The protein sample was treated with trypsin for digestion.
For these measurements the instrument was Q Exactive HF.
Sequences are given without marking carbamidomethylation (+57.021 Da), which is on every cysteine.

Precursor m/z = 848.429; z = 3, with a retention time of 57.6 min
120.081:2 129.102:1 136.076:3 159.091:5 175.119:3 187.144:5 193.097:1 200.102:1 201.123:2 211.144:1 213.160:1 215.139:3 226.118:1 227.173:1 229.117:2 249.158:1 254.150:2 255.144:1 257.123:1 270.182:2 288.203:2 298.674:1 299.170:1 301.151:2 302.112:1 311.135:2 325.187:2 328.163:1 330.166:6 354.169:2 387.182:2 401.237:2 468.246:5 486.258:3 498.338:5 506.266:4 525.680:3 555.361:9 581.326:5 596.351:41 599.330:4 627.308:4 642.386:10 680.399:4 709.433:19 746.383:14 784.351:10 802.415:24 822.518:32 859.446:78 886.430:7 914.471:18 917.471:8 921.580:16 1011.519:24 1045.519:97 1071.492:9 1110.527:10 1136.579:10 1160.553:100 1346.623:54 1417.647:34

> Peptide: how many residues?
23 amino acid residues.

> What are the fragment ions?
175.119 y1 | 288.203 y2 | 498.338 y4 | 555.361 y5 | 642.386 y6 | 802.415 y7 | 859.446 y8 | 1045.519 y9 | 1160.553 y10 | 1346.623 y11 | 1417.647 y12 | 215.139 b2 | 330.166 b3 | 486.258 b5 | 599.330 b6 | 468.246 b5-H2O | 581.326 b6-H2O | 680.399 b7-H2O | 187.144 a2 | 200.102 internal AQ | 201.123 internal VT | 211.144 internal PI | 213.160 internal LV | 227.173 internal IL | 229.117 internal ID | 257.123 internal QQ | 270.182 internal VGL | 301.151 internal TAQ | 302.112 internal WD | 328.163 internal AQQ | 159.091 immonium W

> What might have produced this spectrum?
#1 TIDVGLVTAQQAWDWGCSGPILR: 0.99

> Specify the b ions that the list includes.
b2, b3, b5 and b6.

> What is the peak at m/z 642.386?
The ion observed at m/z 642.386 is y6. It represents the last 6 residues (SGPILR), charge 1+.

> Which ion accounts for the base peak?
Identity of m/z 1160.553: y10 - the last 10 residues (DWGCSGPILR), charge 1+.

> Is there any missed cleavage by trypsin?
None were missed.